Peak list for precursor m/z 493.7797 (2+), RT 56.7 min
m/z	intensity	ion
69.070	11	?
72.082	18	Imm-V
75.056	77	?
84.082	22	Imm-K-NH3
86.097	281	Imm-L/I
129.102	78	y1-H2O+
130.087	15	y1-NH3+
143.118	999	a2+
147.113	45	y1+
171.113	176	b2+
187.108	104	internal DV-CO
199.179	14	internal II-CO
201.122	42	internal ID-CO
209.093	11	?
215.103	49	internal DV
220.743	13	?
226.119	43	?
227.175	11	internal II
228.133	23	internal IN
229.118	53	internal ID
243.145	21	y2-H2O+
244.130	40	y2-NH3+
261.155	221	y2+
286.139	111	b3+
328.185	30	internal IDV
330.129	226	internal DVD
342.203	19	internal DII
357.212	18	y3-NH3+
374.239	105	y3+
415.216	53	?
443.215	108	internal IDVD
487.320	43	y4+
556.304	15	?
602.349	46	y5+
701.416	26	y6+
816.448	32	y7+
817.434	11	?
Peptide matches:
* GIDVDIINK - 0.99
PTMs: none
Mass error: +0.4 ppm
Cleavages seen: 7 of 8
Protein's organism: Streptococcus pneumoniae
Residues the ladder does not order: G1-I2

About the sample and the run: Organism(s): Streptococcus pneumoniae TIGR4. Sample details: strain: TIGR4; material: purified 70S ribosome; genotype: wild type; extract: in-gel trypsin digest, three gel slices. For digestion, trypsin was used. Instrument: Q Exactive HF.